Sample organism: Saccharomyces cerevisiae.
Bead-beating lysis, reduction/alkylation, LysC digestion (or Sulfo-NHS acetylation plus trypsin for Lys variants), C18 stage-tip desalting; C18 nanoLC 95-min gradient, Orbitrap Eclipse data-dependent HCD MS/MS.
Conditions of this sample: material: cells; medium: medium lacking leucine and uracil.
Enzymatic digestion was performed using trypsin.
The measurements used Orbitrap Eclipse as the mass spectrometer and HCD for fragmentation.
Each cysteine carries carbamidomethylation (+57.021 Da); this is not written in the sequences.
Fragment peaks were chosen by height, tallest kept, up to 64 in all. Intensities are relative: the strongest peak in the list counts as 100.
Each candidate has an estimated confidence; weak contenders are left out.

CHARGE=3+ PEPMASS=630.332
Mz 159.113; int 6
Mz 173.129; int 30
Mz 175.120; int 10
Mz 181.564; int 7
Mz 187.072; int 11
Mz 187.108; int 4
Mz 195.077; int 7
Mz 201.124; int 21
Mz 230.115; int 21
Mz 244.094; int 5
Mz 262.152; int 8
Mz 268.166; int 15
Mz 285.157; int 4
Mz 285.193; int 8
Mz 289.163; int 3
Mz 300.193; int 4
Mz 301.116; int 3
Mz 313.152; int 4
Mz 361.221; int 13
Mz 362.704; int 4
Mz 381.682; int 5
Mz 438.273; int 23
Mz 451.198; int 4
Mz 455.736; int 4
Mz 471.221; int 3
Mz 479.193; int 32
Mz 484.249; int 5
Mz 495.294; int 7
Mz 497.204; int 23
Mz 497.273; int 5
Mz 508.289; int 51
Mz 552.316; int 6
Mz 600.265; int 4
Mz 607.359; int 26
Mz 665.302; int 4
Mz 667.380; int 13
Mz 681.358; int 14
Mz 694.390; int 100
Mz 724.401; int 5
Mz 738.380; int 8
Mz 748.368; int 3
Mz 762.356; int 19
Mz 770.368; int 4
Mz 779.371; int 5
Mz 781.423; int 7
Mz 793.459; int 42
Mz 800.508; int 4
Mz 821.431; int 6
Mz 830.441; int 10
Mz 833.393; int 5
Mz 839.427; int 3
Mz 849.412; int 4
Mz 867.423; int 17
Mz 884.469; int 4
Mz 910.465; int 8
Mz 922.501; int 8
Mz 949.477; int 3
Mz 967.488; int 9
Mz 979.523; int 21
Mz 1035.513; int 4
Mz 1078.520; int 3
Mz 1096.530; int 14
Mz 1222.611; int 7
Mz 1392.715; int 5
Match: TQPK(ac)K(ac)GGEGEVSVFVSR
Conf.: tentative
Runners-up: none
Interpreted peaks:
694.390  y6
508.289  y4
793.459  y7
607.359  y5
438.273  internal-PK(ac)K(ac)
230.115  b2
979.523  y9
268.166  internal-PK(ac)
681.358  internal-PK(ac)K(ac)GGE
1096.530  b10
361.221  y3
667.380  b5
187.072  internal-GE
830.441  y15++
175.120  y1
967.488  b9
922.501  y8
910.465  b8
262.152  y2
1222.611  y12
495.294  internal-PK(ac)K(ac)G
781.423  b7
159.113  internal-VS-CO
552.316  internal-PK(ac)K(ac)GG
821.431  y15-H2O++
497.273  b4
484.249  b9++
244.094  internal-GGE
724.401  b6
1392.715  y13
187.108  internal-VS
455.736  b8++
362.704  b6++
285.157  internal-K(ac)GG
1078.520  b10-H2O
949.477  b9-H2O
301.116  internal-GGEG